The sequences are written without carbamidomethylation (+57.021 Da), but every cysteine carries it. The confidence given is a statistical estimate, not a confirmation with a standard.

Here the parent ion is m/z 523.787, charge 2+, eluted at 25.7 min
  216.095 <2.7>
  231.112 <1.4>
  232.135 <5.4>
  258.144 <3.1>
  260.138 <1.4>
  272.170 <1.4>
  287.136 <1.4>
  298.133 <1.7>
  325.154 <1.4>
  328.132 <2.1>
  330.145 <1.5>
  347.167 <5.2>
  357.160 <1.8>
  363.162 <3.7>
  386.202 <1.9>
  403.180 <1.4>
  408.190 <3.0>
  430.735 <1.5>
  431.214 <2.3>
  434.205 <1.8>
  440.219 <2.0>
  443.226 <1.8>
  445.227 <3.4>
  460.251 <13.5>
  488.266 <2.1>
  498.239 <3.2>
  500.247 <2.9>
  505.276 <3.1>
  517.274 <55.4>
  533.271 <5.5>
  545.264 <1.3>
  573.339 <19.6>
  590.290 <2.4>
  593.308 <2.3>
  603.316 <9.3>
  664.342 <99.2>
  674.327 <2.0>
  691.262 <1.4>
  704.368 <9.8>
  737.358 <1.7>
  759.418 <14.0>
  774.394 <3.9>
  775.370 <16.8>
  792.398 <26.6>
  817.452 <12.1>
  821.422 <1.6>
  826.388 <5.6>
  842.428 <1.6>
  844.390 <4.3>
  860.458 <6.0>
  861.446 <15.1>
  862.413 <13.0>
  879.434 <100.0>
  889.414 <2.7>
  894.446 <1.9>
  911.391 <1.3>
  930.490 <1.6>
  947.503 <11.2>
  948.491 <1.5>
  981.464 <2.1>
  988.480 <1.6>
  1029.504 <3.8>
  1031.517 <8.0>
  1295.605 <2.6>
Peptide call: VSTWLNAQK
Match confidence: 0.90
Mods: none | Chemical formula: C47H75N13O14 | Theoretical neutral mass: 1045.5556 Da | Backbone bonds with an ion: 5 of 8 | Neutral mass: 1045.559 Da | Residues whose order the peaks leave open: N6-K9
Ions assigned:
| m/z | ion |
|---|---|
| 460.251 | y4 |
| 573.339 | y5 |
| 759.418 | y6 |
| 860.458 | y7 |
| 430.735 | y7^2+ |
| 947.503 | y8 |
| 258.144 | y2-NH3 |
| 443.226 | y4-NH3 |
Likely co-fragmented peptide: TEITPEMVK (2+), giving b4 445.227, y5 603.316, y6 704.368, y7 817.452

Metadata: The sample analysed here came from Flavobacterium johnsoniae. The proteins were cleaved with trypsin. What were the spectra measured on? timsTOF Pro.